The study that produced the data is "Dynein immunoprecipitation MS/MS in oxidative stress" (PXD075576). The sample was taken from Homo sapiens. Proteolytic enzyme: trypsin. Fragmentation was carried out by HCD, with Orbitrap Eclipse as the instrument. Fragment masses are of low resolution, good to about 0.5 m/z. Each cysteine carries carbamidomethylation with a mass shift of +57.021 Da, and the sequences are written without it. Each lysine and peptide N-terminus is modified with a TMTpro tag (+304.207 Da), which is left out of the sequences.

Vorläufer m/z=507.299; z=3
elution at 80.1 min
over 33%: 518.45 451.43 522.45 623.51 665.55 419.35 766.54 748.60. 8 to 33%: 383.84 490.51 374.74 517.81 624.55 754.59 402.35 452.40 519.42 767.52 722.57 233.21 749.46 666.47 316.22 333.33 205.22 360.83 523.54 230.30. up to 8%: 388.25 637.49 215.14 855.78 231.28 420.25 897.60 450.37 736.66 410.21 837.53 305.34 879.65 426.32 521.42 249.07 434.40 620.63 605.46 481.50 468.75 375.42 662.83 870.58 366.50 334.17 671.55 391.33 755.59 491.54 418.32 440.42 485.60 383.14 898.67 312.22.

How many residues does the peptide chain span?
The peptide is 8 residues long.

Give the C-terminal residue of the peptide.
Lysine, symbol K.

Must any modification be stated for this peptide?
No modifications to list.

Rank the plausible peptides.
NVFTMTAK
Confidence: 0.99

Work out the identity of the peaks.
451.43 y1, 522.45 y2, 623.51 y3, 754.59 y4, 419.35 b1, 518.45 b2, 665.55 b3, 333.33 b3^2+, 766.54 b4, 383.84 b4^2+, 897.60 b5, 434.40 y1-17, 605.46 y3-18, 837.53 y5-18, 374.74 b4-18^2+, 391.33 a1, 490.51 a2, 637.49 a3, 420.25 b1 isotope, 452.40 y1 isotope, 519.42 b2 isotope, 523.54 y2 isotope, 624.55 y3 isotope, 666.47 b3 isotope, 755.59 y4 isotope, 767.52 b4 isotope, 898.67 b5 isotope

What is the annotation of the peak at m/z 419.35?
The ion observed at m/z 419.35 is b1. It represents the first residue (N), charge 1+.

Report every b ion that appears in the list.
b1, b2, b3, b4 and b5.

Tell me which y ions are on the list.
y1, y2, y3 and y4.